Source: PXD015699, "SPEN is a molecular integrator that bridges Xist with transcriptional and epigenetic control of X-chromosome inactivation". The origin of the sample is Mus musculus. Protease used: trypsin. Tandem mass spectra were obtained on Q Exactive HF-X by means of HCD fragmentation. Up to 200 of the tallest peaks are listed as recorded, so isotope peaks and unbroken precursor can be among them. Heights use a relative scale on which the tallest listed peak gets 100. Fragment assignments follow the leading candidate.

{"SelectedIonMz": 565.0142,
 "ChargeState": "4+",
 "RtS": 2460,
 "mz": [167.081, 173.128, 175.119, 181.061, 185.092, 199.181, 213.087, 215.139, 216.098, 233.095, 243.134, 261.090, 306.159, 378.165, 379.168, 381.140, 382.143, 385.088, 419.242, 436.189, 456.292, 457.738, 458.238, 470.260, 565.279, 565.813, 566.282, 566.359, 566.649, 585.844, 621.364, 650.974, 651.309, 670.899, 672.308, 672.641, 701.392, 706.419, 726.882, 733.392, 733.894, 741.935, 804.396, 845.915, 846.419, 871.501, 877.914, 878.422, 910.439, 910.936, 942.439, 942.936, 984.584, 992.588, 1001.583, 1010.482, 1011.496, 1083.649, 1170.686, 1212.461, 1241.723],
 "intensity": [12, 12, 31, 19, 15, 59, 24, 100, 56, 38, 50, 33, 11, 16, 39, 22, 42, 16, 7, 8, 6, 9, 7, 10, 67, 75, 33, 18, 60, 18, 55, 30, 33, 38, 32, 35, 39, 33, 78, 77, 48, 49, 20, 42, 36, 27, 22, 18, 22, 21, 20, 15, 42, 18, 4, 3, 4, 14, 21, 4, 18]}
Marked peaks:
215.139	a2
243.134	b2
845.915	y14-CH4SO(2+)
846.419	y14-CH4SO(2+)+i
672.641	y16(3+)+i
672.308	y16(3+)
175.119	y1
877.914	y14(2+)
910.439	y15-CH4SO(2+)
910.936	y15-CH4SO(2+)+i
942.439	y15(2+)
804.396	y13(2+)
878.422	y14(2+)+i
942.936	y15(2+)+i
306.159	y2
457.738	y7(2+)
419.242	y3
458.238	y7(2+)+i
Best hit: LEMEM[+15.9949]EAARHEHQVMLMR, probability 80% or LEMEMEAARHEHQVM[+15.9949]LMR, probability 5%
The site of the modification is ambiguous.
Measured neutral mass: 2256.028 Da